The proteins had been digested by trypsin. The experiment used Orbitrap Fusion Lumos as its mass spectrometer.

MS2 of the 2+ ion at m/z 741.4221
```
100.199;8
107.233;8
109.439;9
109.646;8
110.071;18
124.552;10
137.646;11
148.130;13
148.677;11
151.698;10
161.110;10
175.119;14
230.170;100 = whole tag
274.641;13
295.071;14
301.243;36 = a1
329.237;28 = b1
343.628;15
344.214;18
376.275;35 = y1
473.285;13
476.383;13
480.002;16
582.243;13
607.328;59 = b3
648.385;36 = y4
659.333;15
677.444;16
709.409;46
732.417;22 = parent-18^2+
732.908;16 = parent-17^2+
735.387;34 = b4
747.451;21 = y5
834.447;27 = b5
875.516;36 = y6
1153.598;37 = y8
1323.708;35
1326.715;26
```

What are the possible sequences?
(tmt)-VYDQVGSQK(tmt)
Reliability: 99%

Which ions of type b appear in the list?
b1, b3, b4 and b5.

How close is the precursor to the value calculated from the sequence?
A theoretical m/z of 741.4218 puts the error at +0.3 ppm.

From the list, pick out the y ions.
y1, y4, y5, y6 and y8.

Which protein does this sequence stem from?
Thimet oligopeptidase (THOP1, A0ABI7YAK7), residues 47 to 55.